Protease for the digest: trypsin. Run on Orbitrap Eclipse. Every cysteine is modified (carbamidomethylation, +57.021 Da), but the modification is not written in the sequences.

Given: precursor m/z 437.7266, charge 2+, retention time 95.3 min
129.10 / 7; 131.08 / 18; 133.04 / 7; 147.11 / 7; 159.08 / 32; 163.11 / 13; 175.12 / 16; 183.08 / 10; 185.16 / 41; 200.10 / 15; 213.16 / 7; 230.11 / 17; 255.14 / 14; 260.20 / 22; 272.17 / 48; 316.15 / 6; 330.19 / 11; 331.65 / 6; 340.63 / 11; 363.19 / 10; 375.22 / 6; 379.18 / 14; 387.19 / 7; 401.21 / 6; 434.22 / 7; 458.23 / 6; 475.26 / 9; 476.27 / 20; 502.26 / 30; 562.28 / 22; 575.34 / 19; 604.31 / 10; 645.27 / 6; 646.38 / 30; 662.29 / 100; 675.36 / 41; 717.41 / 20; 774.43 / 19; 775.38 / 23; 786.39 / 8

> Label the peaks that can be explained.
662.29 is y5+, 272.17 is y2+, 185.16 is a2+, 502.26 is y4+, 775.38 is y6+, 175.12 is y1+, 255.14 is y2-NH3+, 133.04 is immonium C(cam), 213.16 is b2+, 331.65 is y5++, 645.27 is y5-NH3+, 401.21 is y3+

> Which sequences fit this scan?
VLCTEPR
Assignment confidence: 0.99
Another precursor seems to contribute: TGAAVTDIK (2+), giving 147.11 is y1+, 159.08 is b2+, 230.11 is b3+, 260.20 is y2+, 375.22 is y3+, 476.27 is y4+, 575.34 is y5+, 646.38 is y6+, 774.43 is y8+